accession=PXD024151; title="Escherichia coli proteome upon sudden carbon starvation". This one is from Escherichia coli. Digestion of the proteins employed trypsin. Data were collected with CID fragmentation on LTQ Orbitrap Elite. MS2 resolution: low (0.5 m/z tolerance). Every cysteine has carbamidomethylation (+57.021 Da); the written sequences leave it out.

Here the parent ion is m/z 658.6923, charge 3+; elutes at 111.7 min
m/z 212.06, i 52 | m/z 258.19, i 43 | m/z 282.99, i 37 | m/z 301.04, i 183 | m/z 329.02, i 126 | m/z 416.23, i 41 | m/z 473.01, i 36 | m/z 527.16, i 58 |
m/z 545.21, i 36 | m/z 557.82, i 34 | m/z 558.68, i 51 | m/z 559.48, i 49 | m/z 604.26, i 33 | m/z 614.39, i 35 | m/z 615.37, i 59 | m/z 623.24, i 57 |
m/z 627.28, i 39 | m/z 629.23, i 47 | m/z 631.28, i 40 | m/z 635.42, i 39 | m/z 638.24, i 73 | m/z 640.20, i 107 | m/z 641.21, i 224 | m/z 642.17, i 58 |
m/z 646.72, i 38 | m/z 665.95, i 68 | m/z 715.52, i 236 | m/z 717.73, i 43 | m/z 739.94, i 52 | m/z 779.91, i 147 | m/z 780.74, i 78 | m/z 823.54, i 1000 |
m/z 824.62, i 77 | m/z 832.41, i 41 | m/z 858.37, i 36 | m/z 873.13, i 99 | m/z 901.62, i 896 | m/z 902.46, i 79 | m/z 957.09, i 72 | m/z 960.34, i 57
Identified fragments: 604.26 is y5, 832.41 is y7 +DL, 615.37 is y10^2 +IRQ, 665.95 is y11^2 +T, 715.52 is y12^2 +V, 779.91 is y13^2 +E, 823.54 is y14^2 +S, 873.13 is y15^2 +V, 901.62 is y16^2 +G, 329.02 is b4, 416.23 is b5 +S, 545.21 is b6 +E, 858.37 is b9 +VTI, 258.19 is y2-H2O, 212.06 is b3-H2O, 527.16 is b6-H2O, 301.04 is a4
Possible sequences:
- ATGVSEVTIRQDLNTLEK: 0.99
Molecular formula: C83H144N24O31 | Calculated monoisotopic mass: 1973.0429 Da | Precursor error: +6.1 ppm | Explained intensity: 69% | Bonds covered: 10 of 17 | Precursor neutral mass: 1973.055 Da | Residues the ladder does not order: A1-T2, R10-Q11, D12-L13, N14-K18